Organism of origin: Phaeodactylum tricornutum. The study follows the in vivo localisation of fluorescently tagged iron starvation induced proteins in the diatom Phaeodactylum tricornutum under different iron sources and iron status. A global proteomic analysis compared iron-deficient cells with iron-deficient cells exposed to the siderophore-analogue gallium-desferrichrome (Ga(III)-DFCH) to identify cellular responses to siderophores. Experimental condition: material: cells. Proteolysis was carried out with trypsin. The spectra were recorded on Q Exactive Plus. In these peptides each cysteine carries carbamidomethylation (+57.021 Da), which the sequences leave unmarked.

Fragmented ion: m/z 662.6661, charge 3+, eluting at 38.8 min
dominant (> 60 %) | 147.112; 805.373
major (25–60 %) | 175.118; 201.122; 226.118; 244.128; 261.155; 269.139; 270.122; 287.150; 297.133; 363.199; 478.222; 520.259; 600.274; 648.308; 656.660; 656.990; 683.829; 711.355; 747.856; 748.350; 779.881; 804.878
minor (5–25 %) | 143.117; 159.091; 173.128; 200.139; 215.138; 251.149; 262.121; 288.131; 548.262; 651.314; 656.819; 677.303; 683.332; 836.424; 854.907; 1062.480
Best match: QWLHEIDRYAAENVNK - fairly confident
PTMs: none
Chemical formula: C88H132N26O27
Explained intensity: 65%
Bond coverage: 6 of 15
Taxon: Phaeodactylum tricornutum
Order not shown by the fragments: Q1-W2, E5-A10, A11-V14
Identified fragments:
ion	m/z
y_1	147.112
y_2	261.155
y_12^2+	711.355
y_13^2+	779.881
y_13^3+	520.259
y_14^2+	836.424
b_10^2+	656.819
y_2-17	244.128
b_2-18	297.133
b_4-17	548.262
b_5-17	677.303
b_10-17^2+	648.308
b_11-18^2+	683.332
b_11-17^2+	683.829
b_12-18^2+	747.856
b_12-17^2+	748.350
b_13-18^2+	804.878
b_13-17^2+	805.373
b_14-17^2+	854.907
a_2	287.150
precursor-18^3+	656.660
precursor-17^3+	656.990
int LH	251.149
immonium W	159.091